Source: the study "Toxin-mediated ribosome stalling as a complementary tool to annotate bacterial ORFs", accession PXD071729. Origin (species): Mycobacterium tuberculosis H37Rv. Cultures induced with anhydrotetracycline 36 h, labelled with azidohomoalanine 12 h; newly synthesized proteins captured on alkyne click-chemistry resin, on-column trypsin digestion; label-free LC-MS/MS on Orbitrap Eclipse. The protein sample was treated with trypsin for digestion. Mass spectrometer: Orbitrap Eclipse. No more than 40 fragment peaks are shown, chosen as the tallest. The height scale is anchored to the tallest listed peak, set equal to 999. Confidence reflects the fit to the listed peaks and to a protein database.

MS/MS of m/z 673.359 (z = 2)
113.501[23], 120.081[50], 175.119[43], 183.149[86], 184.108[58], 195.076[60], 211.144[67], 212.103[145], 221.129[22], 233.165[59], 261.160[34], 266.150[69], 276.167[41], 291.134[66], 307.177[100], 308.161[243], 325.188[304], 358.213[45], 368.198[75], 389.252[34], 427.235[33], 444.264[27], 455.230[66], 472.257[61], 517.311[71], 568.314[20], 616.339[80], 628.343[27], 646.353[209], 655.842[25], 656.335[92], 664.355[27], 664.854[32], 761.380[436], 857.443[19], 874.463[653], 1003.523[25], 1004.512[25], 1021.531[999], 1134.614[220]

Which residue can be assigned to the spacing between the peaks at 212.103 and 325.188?
The gap amounts to 113.085; the matching residue is leucine or isoleucine (L/I) at residue mass 113.084.

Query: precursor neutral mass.
Taking the proton mass 1.00728 off the m/z and then multiplying by 2 gives 1344.703 Da.

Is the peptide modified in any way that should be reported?
None to report.

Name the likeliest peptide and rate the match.
#1 NPLFLDEQLTR [firm]

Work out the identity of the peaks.
m/z 120.081: imm F
m/z 175.119: y1
m/z 183.149: internal PL-CO
m/z 184.108: a2
m/z 195.076: b2-NH3
m/z 211.144: internal PL
m/z 212.103: b2
m/z 233.165: internal LF-CO
m/z 261.160: internal LF
m/z 276.167: y2
m/z 307.177: b3-H2O
m/z 308.161: b3-NH3
m/z 325.188: b3
m/z 358.213: internal PLF
m/z 389.252: y3
m/z 444.264: a4
m/z 455.230: b4-NH3
m/z 472.257: b4
m/z 517.311: y4
m/z 568.314: b5-NH3
m/z 616.339: y10²⁺
m/z 628.343: y5-H2O
m/z 646.353: y5
m/z 664.355: prec-H2O²⁺
m/z 664.854: prec-H2O²⁺+i
m/z 761.380: y6
m/z 857.443: y7-NH3
m/z 874.463: y7
m/z 1003.523: y8-H2O
m/z 1004.512: y8-NH3
m/z 1021.531: y8
m/z 1134.614: y9

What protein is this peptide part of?
Chaperone protein DnaK (dnaK, P9WMJ9), residues 265 to 275.